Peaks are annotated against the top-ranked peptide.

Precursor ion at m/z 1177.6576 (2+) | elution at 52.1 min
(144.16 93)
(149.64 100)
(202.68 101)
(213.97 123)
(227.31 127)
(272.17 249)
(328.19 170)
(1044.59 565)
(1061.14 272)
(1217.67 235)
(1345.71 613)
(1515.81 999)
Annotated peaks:
272.17 y2
1044.59 y10
1345.71 y13
1515.81 y15
328.19 b3
Call: LDVTPLSLGLETAGGVMTTLIPR (0.60); or another sequence or form (0.40)

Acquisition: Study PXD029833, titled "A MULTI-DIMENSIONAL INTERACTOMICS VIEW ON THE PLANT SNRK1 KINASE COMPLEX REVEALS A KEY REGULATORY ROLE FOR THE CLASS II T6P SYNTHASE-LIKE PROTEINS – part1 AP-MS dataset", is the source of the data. Derived from Arabidopsis thaliana. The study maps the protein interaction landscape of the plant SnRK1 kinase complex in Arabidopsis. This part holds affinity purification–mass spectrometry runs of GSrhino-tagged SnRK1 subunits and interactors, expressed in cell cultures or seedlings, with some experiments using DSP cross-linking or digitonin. The protease here was trypsin.